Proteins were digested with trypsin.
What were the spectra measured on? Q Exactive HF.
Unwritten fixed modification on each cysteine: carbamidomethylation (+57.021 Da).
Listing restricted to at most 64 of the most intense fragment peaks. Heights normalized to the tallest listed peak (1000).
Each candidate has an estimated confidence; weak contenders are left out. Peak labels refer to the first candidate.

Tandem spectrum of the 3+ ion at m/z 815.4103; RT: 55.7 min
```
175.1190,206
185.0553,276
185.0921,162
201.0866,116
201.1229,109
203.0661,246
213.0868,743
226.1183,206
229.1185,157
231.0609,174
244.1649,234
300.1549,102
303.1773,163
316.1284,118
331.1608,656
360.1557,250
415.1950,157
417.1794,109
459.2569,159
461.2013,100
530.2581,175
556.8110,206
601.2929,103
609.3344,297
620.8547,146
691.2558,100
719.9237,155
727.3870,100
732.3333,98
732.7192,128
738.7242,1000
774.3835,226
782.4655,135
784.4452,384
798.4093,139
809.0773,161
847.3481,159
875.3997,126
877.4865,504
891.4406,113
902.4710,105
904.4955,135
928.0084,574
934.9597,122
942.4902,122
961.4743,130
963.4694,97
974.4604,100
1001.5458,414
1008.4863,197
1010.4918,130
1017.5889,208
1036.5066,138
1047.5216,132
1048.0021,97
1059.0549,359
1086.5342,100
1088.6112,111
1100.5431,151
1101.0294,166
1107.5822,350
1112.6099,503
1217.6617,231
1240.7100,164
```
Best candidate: no confident match